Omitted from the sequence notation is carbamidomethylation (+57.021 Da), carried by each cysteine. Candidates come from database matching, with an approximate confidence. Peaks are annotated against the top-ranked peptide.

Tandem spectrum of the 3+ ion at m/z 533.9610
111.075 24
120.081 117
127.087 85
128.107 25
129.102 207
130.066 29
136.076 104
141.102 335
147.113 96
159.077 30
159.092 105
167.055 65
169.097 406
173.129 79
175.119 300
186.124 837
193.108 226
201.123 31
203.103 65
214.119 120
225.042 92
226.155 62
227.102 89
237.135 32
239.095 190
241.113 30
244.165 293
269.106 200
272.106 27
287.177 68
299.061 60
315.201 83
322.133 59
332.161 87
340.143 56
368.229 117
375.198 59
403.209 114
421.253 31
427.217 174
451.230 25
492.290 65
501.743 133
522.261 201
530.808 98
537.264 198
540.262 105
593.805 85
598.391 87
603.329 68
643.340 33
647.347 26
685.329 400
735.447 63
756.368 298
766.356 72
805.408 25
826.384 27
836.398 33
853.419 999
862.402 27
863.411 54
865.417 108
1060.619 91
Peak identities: 129.102 is y1-H2O | 147.113 is y1 | 226.155 is y2-H2O | 241.113 is a2 | 244.165 is y2 | 269.106 is b2 | 315.201 is y3 | 322.133 is b3-H2O | 340.143 is b3 | 368.229 is y7^2+ | 421.253 is int. VHAI | 427.217 is int. SLPE | 501.743 is b9^2+ | 530.808 is y10^2+ | 537.264 is b10^2+ | 540.262 is b5 | 593.805 is b11^2+ | 598.391 is y6 | 643.340 is b12^2+ | 647.347 is int. PEVHAI | 735.447 is y7 | 766.356 is b7 | 865.417 is b8 | 1060.619 is y10
Top candidate: HMASLPEVHAIVAPK
Confidence: very strong
Error: +0.6 ppm
Cleavages seen: 11 of 14
Source protein: Uncharacterized protein (DPMN_036568, A0A9D4M9N4)
Species: Dreissena polymorpha
Measured neutral mass: 1598.861 Da

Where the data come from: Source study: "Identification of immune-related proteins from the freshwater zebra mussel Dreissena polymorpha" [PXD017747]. Sample from Dreissena polymorpha. Protein digestion was performed with trypsin. The mass spectrometer was Q Exactive HF.